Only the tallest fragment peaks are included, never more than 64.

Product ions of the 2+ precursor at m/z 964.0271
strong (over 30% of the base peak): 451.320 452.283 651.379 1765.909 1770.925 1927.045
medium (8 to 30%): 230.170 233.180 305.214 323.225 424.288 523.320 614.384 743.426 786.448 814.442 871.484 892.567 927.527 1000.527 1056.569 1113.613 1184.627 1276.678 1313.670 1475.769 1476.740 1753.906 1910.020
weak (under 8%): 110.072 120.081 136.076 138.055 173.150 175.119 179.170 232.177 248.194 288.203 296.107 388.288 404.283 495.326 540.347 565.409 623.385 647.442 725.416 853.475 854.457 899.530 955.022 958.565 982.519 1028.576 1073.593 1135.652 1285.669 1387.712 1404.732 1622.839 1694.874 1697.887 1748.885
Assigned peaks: 120.081: immonium F | 136.076: immonium Y | 305.214: whole tag | 424.288: a1 | 451.320: y1 | 452.283: b1 | 495.326: a2 | 523.320: b2 | 614.384: y2 | 623.385: a3 | 651.379: b3 | 725.416: y3-H2O | 743.426: y3 | 786.448: a4 | 814.442: b4 | 853.475: y4-H2O | 854.457: y4-NH3 | 871.484: y4 | 899.530: a5 | 927.527: b5 | 955.022: p-H2O++ | 982.519: y5-H2O | 1000.527: y5 | 1028.576: a6 | 1056.569: b6 | 1113.613: y6 | 1184.627: b7 | 1276.678: y7 | 1285.669: a8 | 1313.670: b8 | 1387.712: y8-NH3 | 1404.732: y8 | 1475.769: y9 | 1476.740: b9 | 1927.045: p
Putative peptide: (tmtpro)-FAQYLEQEYK(tmtpro)
Match probability: 0.99
Modifications: a TMTpro tag on the N-terminus and a TMTpro tag on K10
Calculated mass: 1926.0384 Da
Precursor error: +0.6 ppm
Explained intensity: 68%
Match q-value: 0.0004
Protein: Alpha-1,4 glucan phosphorylase (PYGL, A0A9F2R5Y2)
Position in protein: 546-555
Protein's organism: Python bivittatus
Order not fixed by the main ion series: none

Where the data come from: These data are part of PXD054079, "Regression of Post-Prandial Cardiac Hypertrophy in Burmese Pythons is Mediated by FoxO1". Material from Python bivittatus was analysed. Sample conditions: material: heart ventricle tissue; mixed: pooled feeding timepoints (TMT multiplex). Protease for the digest: trypsin. Instrument of acquisition: Q Exactive HF-X. Fragment peaks have been charge-reduced to 1+ wherever their charge could be determined.